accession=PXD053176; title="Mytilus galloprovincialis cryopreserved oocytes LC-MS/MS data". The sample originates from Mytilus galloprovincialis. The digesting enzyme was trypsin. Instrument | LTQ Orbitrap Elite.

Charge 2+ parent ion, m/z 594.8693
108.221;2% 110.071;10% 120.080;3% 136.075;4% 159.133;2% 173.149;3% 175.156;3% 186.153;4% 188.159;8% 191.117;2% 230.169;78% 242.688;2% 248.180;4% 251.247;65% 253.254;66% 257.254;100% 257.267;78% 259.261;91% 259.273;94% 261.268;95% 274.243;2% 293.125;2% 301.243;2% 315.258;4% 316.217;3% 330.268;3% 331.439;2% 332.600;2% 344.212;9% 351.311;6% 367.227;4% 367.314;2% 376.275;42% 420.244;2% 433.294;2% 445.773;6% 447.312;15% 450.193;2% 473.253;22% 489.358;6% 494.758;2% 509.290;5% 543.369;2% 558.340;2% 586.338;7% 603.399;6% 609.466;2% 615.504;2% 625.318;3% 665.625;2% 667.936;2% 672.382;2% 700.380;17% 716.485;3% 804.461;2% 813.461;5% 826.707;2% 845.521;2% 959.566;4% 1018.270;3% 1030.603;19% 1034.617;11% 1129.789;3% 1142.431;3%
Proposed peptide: (tmt)-GEGLNLK(tmt)
Conf.: outside chance, 25%
Alternatives: (tmt)-GADLNIK(tmt) [outside chance, 15%]; (tmt)-NEVGALK(tmt) [outside chance, 5%]
Interpreted peaks for the first candidate:
108.221;2% [?] 110.071;10% [?] 120.080;3% [?] 136.075;4% [?] 159.133;2% [?] 173.149;3% [?] 175.156;3% [?] 186.153;4% [?] 188.159;8% [?] 191.117;2% [?] 230.169;78% [whole tag] 242.688;2% [?] 248.180;4% [?] 251.247;65% [?] 253.254;66% [?] 257.254;100% [?] 257.267;78% [?] 259.261;91% [?] 259.273;94% [?] 261.268;95% [?] 274.243;2% [?] 293.125;2% [?] 301.243;2% [?] 315.258;4% [?] 316.217;3% [?] 330.268;3% [?] 331.439;2% [?] 332.600;2% [?] 344.212;9% [?] 351.311;6% [?] 367.227;4% [?] 367.314;2% [?] 376.275;42% [y1] 420.244;2% [?] 433.294;2% [?] 445.773;6% [?] 447.312;15% [?] 450.193;2% [?] 473.253;22% [b3] 489.358;6% [y2] 494.758;2% [?] 509.290;5% [?] 543.369;2% [?] 558.340;2% [a4] 586.338;7% [b4] 603.399;6% [y3] 609.466;2% [?] 615.504;2% [?] 625.318;3% [?] 665.625;2% [?] 667.936;2% [?] 672.382;2% [a5] 700.380;17% [b5] 716.485;3% [y4] 804.461;2% [?] 813.461;5% [b6] 826.707;2% [?] 845.521;2% [?] 959.566;4% [?] 1018.270;3% [?] 1030.603;19% [?] 1034.617;11% [?] 1129.789;3% [?] 1142.431;3% [?]